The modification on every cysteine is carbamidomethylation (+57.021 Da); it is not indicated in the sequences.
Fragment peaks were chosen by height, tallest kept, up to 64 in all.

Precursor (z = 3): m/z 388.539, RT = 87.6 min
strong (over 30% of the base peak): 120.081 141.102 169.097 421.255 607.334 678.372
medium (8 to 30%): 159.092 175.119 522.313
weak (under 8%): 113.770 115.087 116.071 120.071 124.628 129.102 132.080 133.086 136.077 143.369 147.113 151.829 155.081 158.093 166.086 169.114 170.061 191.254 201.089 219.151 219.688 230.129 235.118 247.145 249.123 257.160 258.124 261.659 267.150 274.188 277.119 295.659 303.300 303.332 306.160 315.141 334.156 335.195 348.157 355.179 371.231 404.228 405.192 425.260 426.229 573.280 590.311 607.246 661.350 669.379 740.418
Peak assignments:
175.119: y1
425.260: y3
522.313: y4
261.659: y4^2
669.379: y5
335.195: y5^2
740.418: y6
158.093: y1-NH3
426.229: y7-H2O^2
267.150: a2
348.157: internal FEA
120.081: immonium F
Proposed peptide: FFEAFPHLR (prob. 80%)
Observed mass: 1162.595 Da

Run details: Proteolytic enzyme: trypsin. These are HCD spectra.